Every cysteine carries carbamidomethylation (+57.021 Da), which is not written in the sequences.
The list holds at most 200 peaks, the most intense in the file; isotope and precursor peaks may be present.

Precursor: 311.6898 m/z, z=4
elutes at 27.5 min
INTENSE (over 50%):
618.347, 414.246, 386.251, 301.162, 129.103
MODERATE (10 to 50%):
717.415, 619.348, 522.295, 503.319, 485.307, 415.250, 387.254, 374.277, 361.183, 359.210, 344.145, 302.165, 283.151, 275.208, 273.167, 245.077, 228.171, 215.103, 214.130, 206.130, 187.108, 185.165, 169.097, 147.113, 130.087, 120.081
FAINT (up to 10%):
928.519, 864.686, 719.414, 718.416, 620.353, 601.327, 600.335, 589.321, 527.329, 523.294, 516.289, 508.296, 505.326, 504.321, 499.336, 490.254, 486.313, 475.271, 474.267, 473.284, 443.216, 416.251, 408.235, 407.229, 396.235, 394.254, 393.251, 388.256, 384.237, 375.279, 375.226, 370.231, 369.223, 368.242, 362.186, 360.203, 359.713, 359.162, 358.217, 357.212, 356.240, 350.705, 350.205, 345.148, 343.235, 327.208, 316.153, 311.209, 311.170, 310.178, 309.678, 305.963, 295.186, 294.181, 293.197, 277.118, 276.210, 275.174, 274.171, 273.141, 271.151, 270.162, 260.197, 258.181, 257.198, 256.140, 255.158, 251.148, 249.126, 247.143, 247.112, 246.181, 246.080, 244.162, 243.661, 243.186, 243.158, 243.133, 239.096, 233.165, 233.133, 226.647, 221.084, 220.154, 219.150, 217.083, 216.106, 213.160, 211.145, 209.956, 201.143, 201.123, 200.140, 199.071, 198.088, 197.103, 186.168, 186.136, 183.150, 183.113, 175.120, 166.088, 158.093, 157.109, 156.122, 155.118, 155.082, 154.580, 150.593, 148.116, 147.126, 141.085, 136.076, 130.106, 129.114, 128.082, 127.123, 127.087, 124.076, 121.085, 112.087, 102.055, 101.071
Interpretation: RGSLIVDEVKK
How sure: 99%
Competing matches: none
Modified residues: none; Formula: C54H98N16O17; Mass error: +0.4 ppm; Intensity explained: 77%; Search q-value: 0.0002; Protein's organism: Clostridioides difficile; Precursor neutral mass: 1242.730 Da; Order taken from the database: R1-G2
Peak assignments:
414.246 b4
386.251 a4
129.103 y1-H2O
301.162 b3
618.347 y5
273.167 a3
147.113 y1
187.108 internal VD-CO
214.130 b2
185.165 internal IV-CO
245.077 internal DE
275.208 y2
619.348 y5 M+1
503.319 y4
717.415 y6
415.250 precursor+++
344.145 internal VDE
359.210 y6++
387.254 a4 M+1
374.277 y3
215.103 internal VD
130.087 y1-NH3
228.171 internal VK
283.151 b3-H2O
302.165 b3 M+1
485.307 y4-H2O
217.083 internal DE-CO
309.678 y5++
718.416 y6 M+1
257.198 y2-H2O
396.235 b4-H2O
357.212 internal EVK
274.171 a3 M+1
130.106 y1-H2O M+1
243.158 y4-H2O++
620.353 y5 M+2
600.335 y5-H2O
359.713 y6++ M+1
183.113 internal SL-H2O
197.103 b2-NH3
499.336 a5
112.087 immonium R-NH3
276.210 y2 M+1
504.321 y4 M+1
213.160 internal IV
148.116 y1 M+1
527.329 b5
201.123 internal SL
129.114 a1
258.181 y2-NH3
246.080 internal DE M+1
102.055 immonium E
486.313 y4-H2O M+1
186.168 internal IV-CO M+1
358.217 internal EVK M+1
310.178 y5++ M+1
186.136 a2
443.216 internal VDEV
375.279 y3 M+1
345.148 internal VDE M+1
216.106 internal VD M+1
275.174 a3 M+2
719.414 y6 M+2
388.256 a4 M+2
350.205 y6-H2O++
350.705 y6-H2O++ M+1
505.326 y4 M+2
243.661 y4-H2O++ M+1

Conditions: This one is from Clostridioides difficile 630. Recorded for this sample: strain: 630; material: spores; extract: total spore proteins, urea 8 M. Cleaved with trypsin. Instrument used: Q Exactive HF. Fragmentation used: HCD.